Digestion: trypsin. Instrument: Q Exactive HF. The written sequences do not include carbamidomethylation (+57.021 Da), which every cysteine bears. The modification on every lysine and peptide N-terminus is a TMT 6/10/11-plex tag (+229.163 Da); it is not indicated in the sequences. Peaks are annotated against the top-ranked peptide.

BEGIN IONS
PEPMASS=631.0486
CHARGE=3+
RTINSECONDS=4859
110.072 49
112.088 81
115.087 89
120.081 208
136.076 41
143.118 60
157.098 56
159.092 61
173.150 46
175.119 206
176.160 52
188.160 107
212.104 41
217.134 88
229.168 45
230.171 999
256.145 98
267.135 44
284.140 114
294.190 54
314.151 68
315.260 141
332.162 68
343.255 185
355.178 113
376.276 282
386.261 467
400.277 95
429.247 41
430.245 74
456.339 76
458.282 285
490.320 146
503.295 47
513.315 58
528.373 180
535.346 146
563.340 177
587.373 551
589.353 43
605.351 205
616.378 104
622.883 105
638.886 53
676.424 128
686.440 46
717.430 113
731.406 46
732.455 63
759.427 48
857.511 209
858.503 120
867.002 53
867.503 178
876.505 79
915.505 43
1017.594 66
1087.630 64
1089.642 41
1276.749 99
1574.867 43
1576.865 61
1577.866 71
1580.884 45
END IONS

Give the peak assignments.
y1	376.276
y2	490.320
y3	587.373
y3++	294.190
y4	686.440
y7	1017.594
y10++	717.430
b1	343.255
b2	458.282
b3	605.351
b5-NH3	857.511
a1	315.260
internal PFS-H2O	314.151
internal PFS	332.162
Imm-R-NH3	112.088
Imm-F	120.081
whole tag	230.171

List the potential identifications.
LDFLRPFSVPNK
Confidence in the match: confident

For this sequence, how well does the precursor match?
The calculated value is m/z 631.0450, and the resulting error is +5.6 ppm.

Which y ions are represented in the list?
y1, y2, y3, y4, y7 and y10.

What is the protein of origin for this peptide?
Proteasome subunit beta type-7 (Psmb7, P70195), residues 226 to 237.

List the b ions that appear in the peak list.
b1, b2 and b3.